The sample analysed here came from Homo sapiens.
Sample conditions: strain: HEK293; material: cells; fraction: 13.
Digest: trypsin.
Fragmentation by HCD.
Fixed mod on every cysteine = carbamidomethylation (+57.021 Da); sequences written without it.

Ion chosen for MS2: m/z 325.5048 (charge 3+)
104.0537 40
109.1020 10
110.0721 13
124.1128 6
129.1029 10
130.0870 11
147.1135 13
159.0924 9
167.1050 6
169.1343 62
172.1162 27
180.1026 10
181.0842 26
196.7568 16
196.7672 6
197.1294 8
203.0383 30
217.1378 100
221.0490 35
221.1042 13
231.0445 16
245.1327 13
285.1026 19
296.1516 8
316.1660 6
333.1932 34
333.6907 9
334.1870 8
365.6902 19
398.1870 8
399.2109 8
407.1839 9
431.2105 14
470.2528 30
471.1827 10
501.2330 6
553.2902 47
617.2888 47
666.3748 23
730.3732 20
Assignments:
mz,ion
147.1135,y1 +K
333.1932,y2 +W
470.2528,y3 +H
617.2888,y4 +M(ox)
730.3732,y5 +I
365.6902,y5++
431.2105,y6++ +M
245.1327,b2 +LM
129.1029,y1-H2O
130.0870,y1-NH3
316.1660,y2-NH3
553.2902,y4-CH4SO
666.3748,y5-CH4SO
333.6907,y5-CH4SO++
399.2109,y6-CH4SO++
217.1378,a2
285.1026,int. M(ox)H
398.1870,int. IM(ox)H
471.1827,int. M(ox)HW
104.0537,imm M
110.0721,imm H
159.0924,imm W
Hits: {"LMIM(ox)HWK": "confident, 99%"}
Elemental formula: C45H71N11O9S2 | Monoisotopic mass: 973.4878 Da | Precursor error: +4.9 ppm | Protein match: Transcription elongation factor A protein-like 1 (TCEAL1, Q15170) | Protein positions: 144-150 | Organism: Homo sapiens | Precursor neutral mass: 973.493 Da | Order not fixed by the main ion series: none